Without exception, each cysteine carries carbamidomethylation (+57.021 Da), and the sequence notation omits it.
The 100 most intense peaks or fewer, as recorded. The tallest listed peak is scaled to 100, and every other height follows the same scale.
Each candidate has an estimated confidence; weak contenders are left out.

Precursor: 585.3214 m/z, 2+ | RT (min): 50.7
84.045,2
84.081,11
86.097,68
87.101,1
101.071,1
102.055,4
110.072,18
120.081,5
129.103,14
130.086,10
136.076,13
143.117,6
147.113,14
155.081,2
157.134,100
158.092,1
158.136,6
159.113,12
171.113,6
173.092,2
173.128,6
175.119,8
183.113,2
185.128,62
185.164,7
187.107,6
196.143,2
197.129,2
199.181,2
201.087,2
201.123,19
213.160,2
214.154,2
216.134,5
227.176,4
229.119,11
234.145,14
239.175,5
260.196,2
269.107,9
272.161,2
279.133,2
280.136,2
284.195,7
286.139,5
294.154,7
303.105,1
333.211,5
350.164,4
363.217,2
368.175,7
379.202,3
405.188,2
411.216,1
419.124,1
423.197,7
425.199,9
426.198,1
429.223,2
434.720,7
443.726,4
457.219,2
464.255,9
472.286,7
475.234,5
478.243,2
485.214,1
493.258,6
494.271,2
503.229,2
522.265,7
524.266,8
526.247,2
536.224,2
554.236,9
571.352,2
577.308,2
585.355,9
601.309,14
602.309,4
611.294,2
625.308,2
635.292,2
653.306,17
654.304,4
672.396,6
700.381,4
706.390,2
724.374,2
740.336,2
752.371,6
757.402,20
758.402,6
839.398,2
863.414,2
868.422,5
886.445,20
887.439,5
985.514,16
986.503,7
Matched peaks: 84.045 imm(E-H2O), 84.081 imm(K-NH3), 86.097 imm(L/I), 87.101 imm(L/I) iso1, 102.055 imm(E), 110.072 imm(H), 129.103 y1-H2O, 130.086 y1-NH3, 147.113 y1, 157.134 a2, 158.136 a2 iso1, 159.113 internal VS-CO, 185.128 b2, 185.164 internal IV-CO, 187.107 internal VS, 201.123 internal VE-CO, 213.160 internal IV, 216.134 y2-H2O, 229.119 internal VE, 234.145 y2, 269.107 internal HM, 284.195 b3, 286.139 internal VEG, 294.154 internal GVH, 333.211 y3, 368.175 internal VHM, 379.202 y7²⁺, 423.197 internal EGVH, 425.199 internal GVHM, 426.198 internal GVHM iso1, 434.720 y8-H2O²⁺, 443.726 y8²⁺, 464.255 y4, 493.258 y9²⁺, 601.309 y5, 602.309 y5 iso1, 700.381 y6, 706.390 b7, 757.402 y7, 758.402 y7 iso1, 886.445 y8, 887.439 y8 iso1, 985.514 y9, 986.503 y9 iso1
Top candidate: AIVEGVHMVSK
Match probability: 99%
Alternative assignments: none found
Mods: none
Calculated mass: 1168.6274 Da
Error: +0.7 ppm
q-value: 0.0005
Neutral mass: 1168.628 Da
Residues whose order the peaks leave open: A1-I2

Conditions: Enzyme: trypsin. The measurements were made on Q Exactive HF.